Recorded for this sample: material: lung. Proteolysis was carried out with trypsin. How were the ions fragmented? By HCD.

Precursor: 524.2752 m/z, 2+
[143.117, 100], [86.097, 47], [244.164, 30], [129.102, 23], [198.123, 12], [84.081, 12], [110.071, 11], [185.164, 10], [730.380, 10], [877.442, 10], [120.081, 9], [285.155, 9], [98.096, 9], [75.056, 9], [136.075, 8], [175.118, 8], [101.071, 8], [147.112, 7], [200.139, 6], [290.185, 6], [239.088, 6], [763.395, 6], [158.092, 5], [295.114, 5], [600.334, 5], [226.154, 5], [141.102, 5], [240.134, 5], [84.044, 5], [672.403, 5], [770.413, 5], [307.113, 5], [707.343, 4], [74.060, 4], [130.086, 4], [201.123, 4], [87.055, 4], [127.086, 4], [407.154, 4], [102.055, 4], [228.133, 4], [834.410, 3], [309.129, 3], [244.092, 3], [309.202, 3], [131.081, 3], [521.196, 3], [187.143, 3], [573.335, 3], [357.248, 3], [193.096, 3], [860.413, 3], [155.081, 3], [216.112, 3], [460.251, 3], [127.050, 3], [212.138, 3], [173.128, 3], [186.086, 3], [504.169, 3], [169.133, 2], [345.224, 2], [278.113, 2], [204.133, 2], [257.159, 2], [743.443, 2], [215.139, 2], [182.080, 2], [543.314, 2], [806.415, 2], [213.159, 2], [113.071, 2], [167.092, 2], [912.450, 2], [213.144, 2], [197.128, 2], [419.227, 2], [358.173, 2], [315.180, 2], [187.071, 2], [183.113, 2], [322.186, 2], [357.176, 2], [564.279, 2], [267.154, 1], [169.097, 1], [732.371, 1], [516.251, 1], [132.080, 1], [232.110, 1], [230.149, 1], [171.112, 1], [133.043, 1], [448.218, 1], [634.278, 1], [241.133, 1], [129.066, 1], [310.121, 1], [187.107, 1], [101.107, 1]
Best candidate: [Carbamidomethyl]-INYGGEIPK (confidence 90%)
Precursor error: -3.6 ppm | Matched intensity: 54% | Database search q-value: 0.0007 | Precursor neutral mass: 1046.536 Da | Residues whose order the peaks leave open: G5-E6
Peak labels: y1 at 147.112; y2 at 244.164; y3 at 357.248; y5 at 543.314; y6 at 600.334; y7 at 763.395; y8 at 877.442; b1 at 171.112; b2 at 285.155; b3 at 448.218; y1-H2O at 129.102; y1-NH3 at 130.086; y2-H2O at 226.154; y8-NH3 at 860.413; a1 at 143.117; a2 at 257.159; int. GE at 187.071; int. GGE at 244.092; int. NY at 278.113; int. GGEI at 357.176; int. YGGE at 407.154; Imm-E-H2O at 84.044; Imm-K-NH3 at 84.081; Imm-L/I at 86.097; Imm-N at 87.055; Imm-K at 101.107; Imm-E at 102.055; Imm-Y at 136.075